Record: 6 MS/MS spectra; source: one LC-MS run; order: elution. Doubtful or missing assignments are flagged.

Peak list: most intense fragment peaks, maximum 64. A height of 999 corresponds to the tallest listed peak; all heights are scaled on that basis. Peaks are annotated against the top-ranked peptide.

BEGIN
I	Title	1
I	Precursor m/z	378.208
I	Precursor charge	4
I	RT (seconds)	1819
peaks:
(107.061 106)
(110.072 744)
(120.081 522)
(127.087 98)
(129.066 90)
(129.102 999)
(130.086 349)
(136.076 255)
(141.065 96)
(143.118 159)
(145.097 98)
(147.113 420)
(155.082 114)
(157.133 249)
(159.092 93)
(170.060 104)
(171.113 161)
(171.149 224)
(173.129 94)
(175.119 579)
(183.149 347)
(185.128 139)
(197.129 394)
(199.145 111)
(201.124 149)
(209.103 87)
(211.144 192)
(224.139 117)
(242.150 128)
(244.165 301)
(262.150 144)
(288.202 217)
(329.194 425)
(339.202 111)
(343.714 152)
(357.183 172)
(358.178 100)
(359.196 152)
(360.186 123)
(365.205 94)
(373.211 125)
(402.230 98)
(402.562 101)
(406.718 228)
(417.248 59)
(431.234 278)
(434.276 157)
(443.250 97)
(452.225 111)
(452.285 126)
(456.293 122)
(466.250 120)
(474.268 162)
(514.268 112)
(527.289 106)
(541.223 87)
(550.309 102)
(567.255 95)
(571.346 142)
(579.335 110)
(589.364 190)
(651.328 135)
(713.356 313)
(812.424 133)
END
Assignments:
- 147.113: y(1)
- 527.289: y(4)
- 713.356: y(6)
- 357.183: y(6)²⁺
- 812.424: y(7)
- 406.718: y(7)²⁺
- 242.150: b(2)
- 339.202: b(3)
- 452.285: b(4)
- 129.102: y(1)-H2O
- 130.086: y(1)-NH3
- 373.211: y(3)-NH3
- 224.139: b(2)-H2O
- 434.276: b(4)-H2O
- 358.178: internal PIM(+15.99)
- 452.225: internal GEHK
- 110.072: Imm-H
First choice: QLPIM(+15.99)VVGEHKDK, 50% / QLPLM(+15.99)VVGEHKDK, 50%

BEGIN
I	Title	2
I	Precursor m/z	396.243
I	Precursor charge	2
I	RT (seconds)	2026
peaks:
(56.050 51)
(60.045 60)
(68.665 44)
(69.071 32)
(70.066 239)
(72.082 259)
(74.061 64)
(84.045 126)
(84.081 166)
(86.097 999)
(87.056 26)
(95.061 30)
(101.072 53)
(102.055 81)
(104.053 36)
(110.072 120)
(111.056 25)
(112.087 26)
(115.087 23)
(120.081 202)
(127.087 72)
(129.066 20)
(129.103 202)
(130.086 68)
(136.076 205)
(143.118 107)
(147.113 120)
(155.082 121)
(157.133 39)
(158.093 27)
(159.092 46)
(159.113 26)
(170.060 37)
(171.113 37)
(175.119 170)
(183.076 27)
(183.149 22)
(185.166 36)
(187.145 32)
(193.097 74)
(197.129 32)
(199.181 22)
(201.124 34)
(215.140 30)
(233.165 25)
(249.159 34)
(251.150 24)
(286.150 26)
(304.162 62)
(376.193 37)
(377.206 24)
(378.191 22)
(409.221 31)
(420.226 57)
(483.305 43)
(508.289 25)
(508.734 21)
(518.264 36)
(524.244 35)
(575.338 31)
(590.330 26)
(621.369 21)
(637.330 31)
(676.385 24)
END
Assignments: no ion series assigned
First choice: no confident match

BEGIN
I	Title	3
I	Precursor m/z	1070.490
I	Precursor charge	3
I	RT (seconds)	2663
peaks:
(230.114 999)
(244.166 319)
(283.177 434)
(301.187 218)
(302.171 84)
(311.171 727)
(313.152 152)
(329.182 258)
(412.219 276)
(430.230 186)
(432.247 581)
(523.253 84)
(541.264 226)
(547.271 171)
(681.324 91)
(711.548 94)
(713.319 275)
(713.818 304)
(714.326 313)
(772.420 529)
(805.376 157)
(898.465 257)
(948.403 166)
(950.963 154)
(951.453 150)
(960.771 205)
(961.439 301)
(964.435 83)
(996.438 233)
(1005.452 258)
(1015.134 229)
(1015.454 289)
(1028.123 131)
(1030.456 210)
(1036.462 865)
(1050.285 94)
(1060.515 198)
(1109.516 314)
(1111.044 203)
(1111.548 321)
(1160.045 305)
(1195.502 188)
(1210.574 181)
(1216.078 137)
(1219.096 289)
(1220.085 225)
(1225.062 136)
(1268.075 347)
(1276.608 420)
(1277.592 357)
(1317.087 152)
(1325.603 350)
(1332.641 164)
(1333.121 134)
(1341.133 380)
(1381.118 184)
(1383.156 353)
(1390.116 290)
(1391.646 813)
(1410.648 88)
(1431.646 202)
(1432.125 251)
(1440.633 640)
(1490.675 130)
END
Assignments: no ion series assigned
First choice: unassigned

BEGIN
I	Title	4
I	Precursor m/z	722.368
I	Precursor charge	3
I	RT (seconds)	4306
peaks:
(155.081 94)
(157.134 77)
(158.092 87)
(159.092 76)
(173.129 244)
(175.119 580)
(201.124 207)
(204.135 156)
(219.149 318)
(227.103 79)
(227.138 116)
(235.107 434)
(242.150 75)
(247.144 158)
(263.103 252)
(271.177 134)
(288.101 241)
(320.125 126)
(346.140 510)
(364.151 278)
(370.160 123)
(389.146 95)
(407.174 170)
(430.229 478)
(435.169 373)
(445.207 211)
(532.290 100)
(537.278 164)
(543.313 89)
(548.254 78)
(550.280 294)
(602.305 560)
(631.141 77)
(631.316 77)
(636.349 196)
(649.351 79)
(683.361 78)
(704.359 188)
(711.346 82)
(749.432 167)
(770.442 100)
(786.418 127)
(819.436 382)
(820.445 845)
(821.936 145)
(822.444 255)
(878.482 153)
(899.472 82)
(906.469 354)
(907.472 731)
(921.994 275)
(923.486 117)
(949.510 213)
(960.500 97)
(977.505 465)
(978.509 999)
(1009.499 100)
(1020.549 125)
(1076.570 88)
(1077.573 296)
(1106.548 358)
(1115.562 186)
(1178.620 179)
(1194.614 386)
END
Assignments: no ion series assigned
First choice: unassigned

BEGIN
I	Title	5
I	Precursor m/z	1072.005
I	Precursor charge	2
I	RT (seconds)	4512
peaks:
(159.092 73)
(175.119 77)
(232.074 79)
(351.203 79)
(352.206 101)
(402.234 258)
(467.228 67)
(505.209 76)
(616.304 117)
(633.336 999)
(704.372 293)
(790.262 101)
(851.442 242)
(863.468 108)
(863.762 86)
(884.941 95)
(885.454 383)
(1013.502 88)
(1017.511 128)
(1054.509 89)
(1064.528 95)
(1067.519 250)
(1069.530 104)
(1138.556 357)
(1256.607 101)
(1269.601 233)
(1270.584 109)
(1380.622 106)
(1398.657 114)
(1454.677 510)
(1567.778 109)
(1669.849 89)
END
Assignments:
- 633.336: y(5)
- 704.372: y(6)
- 851.442: y(7)
- 1067.519: y(9)
- 1138.556: y(10)
- 1269.601: y(11)
- 1454.677: y(13)
- 1567.778: y(14)
- 616.304: y(5)-NH3
- 1380.622: y(12)-NH3
- 232.074: internal AC(+57.02)
First choice: AAAC(+57.02)TTLGQMATDFAPNFQK, 90%
Calculated mass: 2141.9874 Da
Matched intensity: 58%
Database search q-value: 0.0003

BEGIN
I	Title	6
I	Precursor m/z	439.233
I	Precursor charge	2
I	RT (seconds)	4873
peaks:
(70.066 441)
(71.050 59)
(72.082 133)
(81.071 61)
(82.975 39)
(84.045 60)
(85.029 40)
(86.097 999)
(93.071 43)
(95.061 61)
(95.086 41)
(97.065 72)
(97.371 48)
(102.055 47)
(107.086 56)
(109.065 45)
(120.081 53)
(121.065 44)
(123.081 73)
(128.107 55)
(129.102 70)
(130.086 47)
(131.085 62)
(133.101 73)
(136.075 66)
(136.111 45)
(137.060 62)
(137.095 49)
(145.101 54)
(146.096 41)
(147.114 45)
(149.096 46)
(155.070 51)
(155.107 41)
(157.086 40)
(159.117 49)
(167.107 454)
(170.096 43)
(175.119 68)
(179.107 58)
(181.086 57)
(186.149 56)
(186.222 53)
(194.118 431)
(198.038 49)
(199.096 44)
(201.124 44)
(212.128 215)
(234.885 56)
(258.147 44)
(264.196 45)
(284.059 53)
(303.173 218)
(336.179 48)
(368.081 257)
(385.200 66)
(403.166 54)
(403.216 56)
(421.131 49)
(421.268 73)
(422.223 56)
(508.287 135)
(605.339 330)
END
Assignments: no ion series assigned
First choice: unidentified

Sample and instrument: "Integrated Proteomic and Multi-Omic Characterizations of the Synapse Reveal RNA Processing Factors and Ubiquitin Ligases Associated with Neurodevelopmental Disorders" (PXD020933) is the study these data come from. Organisms in this study: Homo sapiens and Mus musculus. Conditions of this sample: strain: hiPSC-derived induced neurons; material: induced neurons; time: 3 weeks; extract: postsynaptic density fraction. Digestion was done with trypsin. Fragmentation: HCD; instrument: Q Exactive.